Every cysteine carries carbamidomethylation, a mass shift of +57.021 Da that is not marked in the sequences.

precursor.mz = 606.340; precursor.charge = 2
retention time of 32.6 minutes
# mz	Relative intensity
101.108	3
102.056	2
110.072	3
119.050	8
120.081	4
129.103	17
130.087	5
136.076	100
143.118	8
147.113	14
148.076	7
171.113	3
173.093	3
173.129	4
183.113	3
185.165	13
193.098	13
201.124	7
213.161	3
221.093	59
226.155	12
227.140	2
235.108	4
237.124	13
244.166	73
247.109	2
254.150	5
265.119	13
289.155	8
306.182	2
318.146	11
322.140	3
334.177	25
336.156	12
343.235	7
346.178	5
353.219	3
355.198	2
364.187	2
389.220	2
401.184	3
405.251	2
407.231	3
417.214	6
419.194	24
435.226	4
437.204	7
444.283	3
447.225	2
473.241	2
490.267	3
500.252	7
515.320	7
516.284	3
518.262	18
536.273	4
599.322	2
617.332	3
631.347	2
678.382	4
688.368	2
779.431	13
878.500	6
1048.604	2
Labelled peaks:
147.113  y1 +K
244.166  y2 +P
343.235  y3 +V
444.283  y4 +T
515.320  y5 +A
678.382  y6 +Y
779.431  y7 +T
878.500  y8 +V
1048.604  y10 +GL
221.093  b2 +YG
334.177  b3 +L
129.103  y1-H2O
130.087  y1-NH3
226.155  y2-H2O
227.140  y2-NH3
516.284  b5-H2O
193.098  a2
306.182  a3
143.118  internal-GL-CO
171.113  internal-GL
173.093  internal-AT
173.129  internal-VT-CO
183.113  internal-VT-H2O
185.165  internal-LV-CO
201.124  internal-VT
213.161  internal-LV
235.108  internal-YA
237.124  internal-TY-CO
247.109  internal-TY-H2O
265.119  internal-TY
318.146  internal-TYA-H2O
336.156  internal-TYA
346.178  internal-VTY-H2O
364.187  internal-VTY
435.226  internal-VTYA
437.204  internal-TYAT
101.108  immonium K
136.076  immonium Y
Suggested sequence: YGLVTYATVPK, probability 99%
Mods: none; Elemental formula: C58H90N12O16; Bonds covered: 10 of 10; Observed mass: 1210.665 Da; Order not shown by the fragments: none

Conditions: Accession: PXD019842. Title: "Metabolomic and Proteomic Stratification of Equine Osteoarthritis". Sampled organism(s): Equus caballus. Recorded for this sample: material: synovial fluid; extract: native (no depletion). Proteolysis: trypsin. Which instrument? Q Exactive.